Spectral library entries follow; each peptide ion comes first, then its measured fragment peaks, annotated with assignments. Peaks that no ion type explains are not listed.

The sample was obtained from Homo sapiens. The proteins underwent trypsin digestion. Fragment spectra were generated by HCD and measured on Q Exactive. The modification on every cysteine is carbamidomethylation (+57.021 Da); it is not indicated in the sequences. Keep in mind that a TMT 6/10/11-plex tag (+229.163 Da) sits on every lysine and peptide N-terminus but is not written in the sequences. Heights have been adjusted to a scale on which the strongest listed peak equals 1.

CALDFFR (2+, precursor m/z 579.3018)
120.08(0.542) "imm. F"
157.11(0.010) "y1-H2O+"
158.09(0.156) "y1-NH3+"
175.12(0.469) "y1+"
229.12(0.015) "internal LD"
230.17(0.258) "intact tag"
235.11(0.043) "internal DF-CO"
263.10(0.017) "internal DF"
267.15(0.109) "internal FF-CO"
295.14(0.019) "internal FF"
300.16(0.042) "internal ALD"
305.16(0.177) "y2-NH3+"
322.19(0.048) "y2+"
362.21(0.116) "a1+"
390.20(0.246) "b1+"
433.24(0.089) "a2+"
452.23(0.063) "y3-NH3+"
461.24(0.295) "b2+"
469.26(0.720) "y3+"
546.33(0.050) "a3+"
567.26(0.016) "y4-NH3+"
574.32(0.132) "b3+"
584.28(0.041) "y4+"
689.35(1.000) "b4+"
697.37(0.019) "y5+"
768.40(0.092) "y6+"
808.42(0.070) "a5+"
836.42(0.195) "b5+"
Reliability: 99%

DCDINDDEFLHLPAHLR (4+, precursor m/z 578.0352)
120.08(0.082) "imm. F"
175.12(0.132) "y1+"
223.16(0.093) "internal LH-CO"
230.08(0.045) "internal ND"
230.17(0.154) "intact tag"
231.06(0.041) "internal DD"
245.08(0.052) "internal DE"
251.15(0.136) "internal LH"
288.20(0.022) "y2+"
306.16(0.043) "internal PAH"
345.10(0.036) "internal NDD"
345.20(0.104) "b1+"
360.10(0.062) "internal DDE"
364.23(0.026) "internal LHL"
392.14(0.022) "internal DEF"
398.22(0.034) "internal FLH"
408.24(0.030) "y3-NH3+"
419.24(0.047) "internal HLPA"
422.25(0.038) "y7++"
425.26(0.034) "y3+"
474.15(0.028) "internal NDDE"
477.23(0.066) "a2+"
496.30(0.031) "y4+"
505.23(0.163) "b2+"
576.32(0.081) "y5-NH3+"
593.35(0.650) "y5+"
620.25(1.000) "b3+"
689.41(0.023) "y6-NH3+"
706.44(0.230) "y6+"
733.34(0.051) "b4+"
843.49(0.205) "y7+"
956.58(0.086) "y8+"
1103.65(0.032) "y9+"
Reliability: 99%

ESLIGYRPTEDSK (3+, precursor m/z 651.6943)
136.08(0.225) "imm. Y"
171.11(0.032) "internal IG"
193.10(0.079) "internal GY-CO"
199.11(0.032) "internal PT"
221.09(0.075) "internal GY"
230.17(1.000) "intact tag"
331.22(0.187) "a1+"
359.21(0.307) "b1+"
376.27(0.287) "y1+"
418.25(0.036) "a2+"
446.24(0.243) "b2+"
453.24(0.042) "y6++"
463.31(0.605) "y2+"
524.80(0.220) "b7++"
531.33(0.131) "a3+"
559.33(0.498) "b3+"
578.33(0.175) "y3+"
646.02(0.042) "precursor-NH3+++"
672.41(0.303) "b4+"
688.38(0.064) "b10++"
697.88(0.085) "y10++"
707.38(0.125) "y4+"
729.43(0.346) "b5+"
745.89(0.347) "b11++"
754.42(0.075) "y11++"
797.94(0.220) "y12++"
808.42(0.110) "y5+"
864.50(0.110) "a6+"
887.46(0.034) "y6-H2O+"
892.50(0.085) "b6+"
905.48(0.435) "y6+"
1031.57(0.091) "b7-NH3+"
Reliability: 99%

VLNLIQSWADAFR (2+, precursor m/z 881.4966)
120.08(0.089) "imm. F"
158.09(0.065) "y1-NH3+"
159.09(0.135) "imm. W"
175.12(0.337) "y1+"
191.12(0.057) "internal AF-CO"
219.11(0.045) "internal AF"
228.13(0.078) "internal LN"
230.17(1.000) "intact tag"
246.12(0.021) "internal SW-CO"
274.12(0.040) "internal SW"
301.24(0.497) "a1+"
305.16(0.113) "y2-NH3+"
322.19(0.049) "y2+"
329.24(0.577) "b1+"
341.22(0.129) "internal LNL"
373.15(0.023) "internal WAD"
376.20(0.047) "y3-NH3+"
393.22(0.870) "y3+"
414.33(0.059) "a2+"
442.32(0.276) "b2+"
491.22(0.025) "y4-NH3+"
508.25(0.055) "y4+"
528.37(0.044) "a3+"
556.37(0.564) "b3+"
579.29(0.022) "y5+"
641.46(0.156) "a4+"
669.45(0.483) "b4+"
765.37(0.057) "y6+"
782.53(0.332) "b5+"
852.40(0.117) "y7+"
872.98(0.049) "precursor-NH3++"
873.48(0.081) "precursor-NH3++ M+1"
910.59(0.121) "b6+"
963.43(0.067) "y8-NH3+"
979.61(0.019) "b7-H2O+"
980.46(0.097) "y8+"
980.61(0.020) "b7-H2O+ M+1"
997.62(0.083) "b7+"
1093.54(0.158) "y9+"
1206.63(0.102) "y10+"
1303.64(0.054) "y11-NH3+"
1320.67(0.111) "y11+"
1321.67(0.131) "y11+ M+1"
1369.77(0.065) "b10+"
1433.75(0.280) "y12+"
Reliability: 99%

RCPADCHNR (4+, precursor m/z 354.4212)
133.04(0.187) "imm. C(cam)"
158.09(0.044) "y1-NH3+"
175.12(0.249) "y1+"
193.64(0.099) "b1++"
205.10(0.021) "y3-NH3++"
213.61(0.222) "y3++"
230.17(0.045) "intact tag"
252.11(0.021) "internal HN"
265.14(0.024) "b2-NH3++"
270.10(0.026) "internal CH-CO"
272.14(0.322) "y2-NH3+"
273.65(0.167) "b2++"
284.12(0.041) "internal PAD"
285.12(0.139) "y4-NH3++"
289.16(0.648) "y2+"
293.63(0.121) "y4++"
298.10(0.058) "internal CH"
313.67(0.021) "b3-NH3++"
322.18(0.070) "b3++"
357.70(0.122) "b4++"
386.27(0.063) "b1+"
409.19(0.045) "y3-NH3+"
415.21(1.000) "b5++"
426.22(0.281) "y3+"
495.23(0.053) "b6++"
529.28(0.420) "b2-NH3+"
586.25(0.085) "y4+"
701.28(0.065) "y5+"
772.32(0.073) "y6+"
812.39(0.038) "b5-NH3+"
Reliability: 99%